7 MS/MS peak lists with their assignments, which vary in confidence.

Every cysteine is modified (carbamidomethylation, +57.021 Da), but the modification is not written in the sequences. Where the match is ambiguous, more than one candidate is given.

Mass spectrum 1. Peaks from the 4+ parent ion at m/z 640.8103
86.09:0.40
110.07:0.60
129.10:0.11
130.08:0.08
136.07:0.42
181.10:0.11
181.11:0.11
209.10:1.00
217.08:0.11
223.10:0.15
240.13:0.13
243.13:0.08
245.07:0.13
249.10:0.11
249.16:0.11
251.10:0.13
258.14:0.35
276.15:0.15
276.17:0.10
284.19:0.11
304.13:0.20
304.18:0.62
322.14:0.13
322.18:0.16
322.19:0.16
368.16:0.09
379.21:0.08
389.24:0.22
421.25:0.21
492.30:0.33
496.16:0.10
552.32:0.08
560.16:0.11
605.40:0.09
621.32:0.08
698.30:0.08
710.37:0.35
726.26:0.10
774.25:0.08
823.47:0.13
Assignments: 276.15 y2 +EK | 389.24 y3 +I | 710.37 y6 +ASY | 823.47 y7 +L | 322.19 b3 +HAI | 421.25 b4 +V | 492.30 b5 +A | 258.14 y2-H2O | 621.32 y5-H2O | 304.18 b3-H2O | 181.11 a2 | 368.16 TEH internal | 560.16 HM[Oxidation]CD internal | 136.07 imm. Y
Matches: {"HAIVAITEHM[Oxidation]CDVDELASYIEK": "high"}
Monoisotopic mass: 2559.1985 Da
Backbone bonds with an ion: 7 of 21
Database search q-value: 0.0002
Order not fixed by the main ion series: H1-I3, I6-E15, A17-Y19, E21-K22

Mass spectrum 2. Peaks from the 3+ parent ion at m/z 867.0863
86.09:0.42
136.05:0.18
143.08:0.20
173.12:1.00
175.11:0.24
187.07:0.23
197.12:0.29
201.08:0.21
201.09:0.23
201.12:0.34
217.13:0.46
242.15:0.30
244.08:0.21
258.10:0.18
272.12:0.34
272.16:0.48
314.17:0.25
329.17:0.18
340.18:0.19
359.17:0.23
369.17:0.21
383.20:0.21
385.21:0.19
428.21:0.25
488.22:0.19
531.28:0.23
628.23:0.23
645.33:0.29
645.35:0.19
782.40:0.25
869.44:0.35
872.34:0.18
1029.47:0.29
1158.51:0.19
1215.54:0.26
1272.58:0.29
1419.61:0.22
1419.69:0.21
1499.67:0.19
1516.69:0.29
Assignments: 531.28 y4 | 645.33 y5 +N | 782.40 y6 +H | 869.44 y7 +S | 1029.47 y8 +C | 1158.51 y9 +E | 1215.54 y10 +G | 1419.61 y12 +FG | 1516.69 y13 +P | 272.16 b3 +SLA | 314.17 y5-H2O^2+ | 1499.67 y13-NH3 | 369.17 b4-H2O | 359.17 PFGG internal | 488.22 PFGGE internal
Matches: {"SLADAGLAAEIAPFGGECSHNEINR": "high"}
Monoisotopic mass: 2598.2133 Da
Backbone bonds with an ion: 10 of 24
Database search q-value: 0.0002
Order not fixed by the main ion series: S1-A3, D4-A12, F14-G15, E22-R25

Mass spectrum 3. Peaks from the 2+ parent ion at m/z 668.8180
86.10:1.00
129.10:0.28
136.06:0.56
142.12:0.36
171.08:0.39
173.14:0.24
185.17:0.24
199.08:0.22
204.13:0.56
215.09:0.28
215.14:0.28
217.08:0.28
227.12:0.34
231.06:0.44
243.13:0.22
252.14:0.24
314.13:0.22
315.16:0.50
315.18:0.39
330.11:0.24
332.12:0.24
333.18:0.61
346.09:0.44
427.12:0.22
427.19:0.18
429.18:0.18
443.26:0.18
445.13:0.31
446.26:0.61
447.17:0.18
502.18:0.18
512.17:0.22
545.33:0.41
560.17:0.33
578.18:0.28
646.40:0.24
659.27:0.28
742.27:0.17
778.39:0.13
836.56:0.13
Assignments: 204.13 y2 +GK | 333.18 y3 +E | 446.26 y4 +I | 545.33 y5 +V | 215.14 b2 +LT | 129.10 y1-H2O | 315.18 y6-NH3^2+ | 427.19 b4-H2O | 346.09 DDD internal | 86.10 imm. L/I
Matches: {"LTDDDMTVIEGK": "high"}
Monoisotopic mass: 1335.6228 Da
Backbone bonds with an ion: 5 of 11
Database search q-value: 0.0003
Order not fixed by the main ion series: L1-T2, D3-T7, G11-K12

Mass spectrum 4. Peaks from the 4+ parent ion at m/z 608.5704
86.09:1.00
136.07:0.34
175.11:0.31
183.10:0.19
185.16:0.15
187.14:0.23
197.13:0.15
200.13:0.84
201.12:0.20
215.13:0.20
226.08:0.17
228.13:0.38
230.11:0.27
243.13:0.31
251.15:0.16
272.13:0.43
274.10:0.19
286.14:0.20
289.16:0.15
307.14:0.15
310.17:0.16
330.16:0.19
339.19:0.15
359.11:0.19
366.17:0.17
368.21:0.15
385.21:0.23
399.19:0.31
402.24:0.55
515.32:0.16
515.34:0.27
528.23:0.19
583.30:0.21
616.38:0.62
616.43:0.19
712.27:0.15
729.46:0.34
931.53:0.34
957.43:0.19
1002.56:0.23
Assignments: 289.16 y2 +NR | 402.24 y3 +I | 616.38 y5 +TI | 729.46 y6 +L | 931.53 y8 +SD | 1002.56 y9 +A | 528.23 b5 | 272.13 y2-NH3 | 385.21 y3-NH3 | 230.11 ATG internal | 330.16 DLT internal | 86.09 imm. L/I
Matches: {"NINADM[Oxidation]ATGAIEVLASDLTIINR": "high"}
Monoisotopic mass: 2430.2424 Da
Backbone bonds with an ion: 7 of 22
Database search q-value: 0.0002
Order not fixed by the main ion series: N1-D5, M6-L14, S16-D17, T19-I20, N22-R23

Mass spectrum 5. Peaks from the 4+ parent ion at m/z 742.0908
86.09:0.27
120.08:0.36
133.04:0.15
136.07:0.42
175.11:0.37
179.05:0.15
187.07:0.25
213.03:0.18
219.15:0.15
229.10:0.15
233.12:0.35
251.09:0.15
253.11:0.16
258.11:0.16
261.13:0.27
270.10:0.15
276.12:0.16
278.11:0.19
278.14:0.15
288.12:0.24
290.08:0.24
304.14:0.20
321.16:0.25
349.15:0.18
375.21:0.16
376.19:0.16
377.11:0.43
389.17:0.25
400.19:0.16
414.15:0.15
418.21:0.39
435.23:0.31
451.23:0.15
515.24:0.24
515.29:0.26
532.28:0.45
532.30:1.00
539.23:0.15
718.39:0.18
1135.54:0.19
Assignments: 175.11 y1 +R | 435.23 y3 +PY | 532.28 y4 +P | 718.39 y6 +SV | 1135.54 y10 | 377.11 b3 +SCE | 321.16 y2-NH3 | 418.21 y3-NH3 | 349.15 YNA internal | 86.09 imm. L/I
Matches: {"SCEMQSLATDYNALFVGEACSVPPYR": "low"}

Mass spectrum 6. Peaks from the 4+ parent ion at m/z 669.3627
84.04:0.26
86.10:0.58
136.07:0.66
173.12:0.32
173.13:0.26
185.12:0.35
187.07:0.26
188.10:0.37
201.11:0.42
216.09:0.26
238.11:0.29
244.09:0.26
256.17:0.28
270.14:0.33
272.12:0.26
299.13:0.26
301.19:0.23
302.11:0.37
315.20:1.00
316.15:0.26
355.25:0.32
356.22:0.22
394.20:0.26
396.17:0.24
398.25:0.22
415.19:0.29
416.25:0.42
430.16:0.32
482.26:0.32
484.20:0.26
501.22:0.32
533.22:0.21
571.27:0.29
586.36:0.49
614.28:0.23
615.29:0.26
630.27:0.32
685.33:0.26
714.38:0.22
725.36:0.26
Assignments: 416.25 y4 | 586.36 y6 +GL | 316.15 b3 +SLD | 630.27 b6 +DAQ | 398.25 y4-H2O | 256.17 y5-H2O^2+ | 484.20 b5-H2O | 725.36 b7-H2O | 270.14 TPA internal | 86.10 imm. L/I
Matches: {"SLDDAQIALAVINTTYASQIGLTPAK": "low"}

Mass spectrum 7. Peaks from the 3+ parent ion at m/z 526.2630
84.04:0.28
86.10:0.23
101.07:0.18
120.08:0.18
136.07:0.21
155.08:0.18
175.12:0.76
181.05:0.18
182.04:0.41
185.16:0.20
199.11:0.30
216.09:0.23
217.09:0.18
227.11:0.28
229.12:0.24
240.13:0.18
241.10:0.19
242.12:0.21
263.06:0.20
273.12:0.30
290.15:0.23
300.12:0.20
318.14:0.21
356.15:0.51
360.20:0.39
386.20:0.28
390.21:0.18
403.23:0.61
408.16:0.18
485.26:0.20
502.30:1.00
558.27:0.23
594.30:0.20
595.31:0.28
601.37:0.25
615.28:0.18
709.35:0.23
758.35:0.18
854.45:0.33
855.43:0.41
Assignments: 175.12 y1 +R | 403.23 y3 +LD | 502.30 y4 +V | 601.37 y5 +V | 273.12 y2-NH3 | 386.20 y3-NH3 | 485.26 y4-NH3 | 356.15 PEE internal | 84.04 imm. E-H2O | 86.10 imm. L/I
Matches: {"DMVKPEEM[Oxidation]VVLDR": "moderate", "DM[Oxidation]VKPEEMVVLDR": "very low"}
The site of the modification is ambiguous.

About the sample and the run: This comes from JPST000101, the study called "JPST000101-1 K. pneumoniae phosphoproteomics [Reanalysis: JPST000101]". The sample comes from Klebsiella pneumoniae. Peptides were generated by digestion with trypsin. Recorded on TripleTOF 5600.